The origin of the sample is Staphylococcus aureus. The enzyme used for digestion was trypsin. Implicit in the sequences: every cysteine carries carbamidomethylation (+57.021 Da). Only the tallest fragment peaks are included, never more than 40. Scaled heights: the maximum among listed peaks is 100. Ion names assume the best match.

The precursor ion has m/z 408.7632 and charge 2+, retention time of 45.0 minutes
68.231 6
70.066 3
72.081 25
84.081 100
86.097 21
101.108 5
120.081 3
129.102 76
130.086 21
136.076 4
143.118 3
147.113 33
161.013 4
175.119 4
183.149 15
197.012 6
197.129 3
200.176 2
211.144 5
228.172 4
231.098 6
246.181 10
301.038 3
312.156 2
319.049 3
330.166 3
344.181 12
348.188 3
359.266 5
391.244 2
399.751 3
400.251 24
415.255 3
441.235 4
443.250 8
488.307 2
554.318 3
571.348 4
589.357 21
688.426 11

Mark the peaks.
147.113 -> y1 +K; 246.181 -> y2 +V; 359.266 -> y3 +L; 488.307 -> y4 +E; 589.357 -> y5 +T; 688.426 -> y6 +V; 228.172 -> b2 +KV; 571.348 -> b5 +TEL; 129.102 -> y1-H2O; 130.086 -> y1-NH3; 211.144 -> b2-NH3; 441.235 -> b4-NH3; 554.318 -> b5-NH3; 101.108 -> a1; 200.176 -> a2; 400.251 -> prec-NH3^2+; 231.098 -> int TE; 312.156 -> int VTE-H2O; 330.166 -> int VTE; 344.181 -> int TEL; 443.250 -> int VTEL; 72.081 -> immonium V; 84.081 -> immonium K-NH3; 86.097 -> immonium L/I

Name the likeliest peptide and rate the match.
KVTELVK 0.99

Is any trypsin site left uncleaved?
missed=1; after K1.